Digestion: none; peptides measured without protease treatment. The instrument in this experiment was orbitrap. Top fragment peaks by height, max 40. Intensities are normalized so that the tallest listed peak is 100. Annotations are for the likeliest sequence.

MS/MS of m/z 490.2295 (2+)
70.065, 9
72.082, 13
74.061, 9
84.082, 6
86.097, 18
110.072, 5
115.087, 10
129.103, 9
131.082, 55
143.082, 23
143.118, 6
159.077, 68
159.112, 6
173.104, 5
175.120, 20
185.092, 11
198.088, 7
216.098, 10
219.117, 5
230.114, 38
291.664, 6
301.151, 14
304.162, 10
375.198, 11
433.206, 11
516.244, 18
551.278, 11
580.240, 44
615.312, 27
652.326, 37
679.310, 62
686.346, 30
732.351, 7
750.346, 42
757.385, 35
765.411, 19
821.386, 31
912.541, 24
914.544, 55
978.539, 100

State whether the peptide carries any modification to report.
Yes, it carries oxidation on M6.

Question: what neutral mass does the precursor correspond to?
978.444 Da, found by subtracting 1.00728 from the m/z and multiplying the difference by 2.

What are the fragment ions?
y1 +R 175.12, y2 +E 304.16, y3 +E 433.21, y4 +M[Oxidation] 580.24, y5 +V 679.31, y6 +A 750.35, y7 +A 821.39, b2 +SA 159.08, b3 +A 230.11, b4 +A 301.15, y4-CH4SO 516.24, y5-CH4SO 615.31, y6-CH4SO 686.35, y7-CH4SO 757.39, a2 131.08, int. AA-CO 115.09, int. AA 143.08, Imm-V 72.08

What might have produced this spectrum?
1. SAAAVM[Oxidation]EER (99%)

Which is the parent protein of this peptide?
Centrosomal protein of 170 kDa (CEP170, Q5SW79), residues 552 to 560.

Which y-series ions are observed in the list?
y1, y2, y3, y4, y5, y6 and y7.

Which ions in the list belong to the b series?
b2, b3 and b4.

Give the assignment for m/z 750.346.
m/z 750.346 is identified as y6, representing the last 6 residues (AVMEER), charge 1+.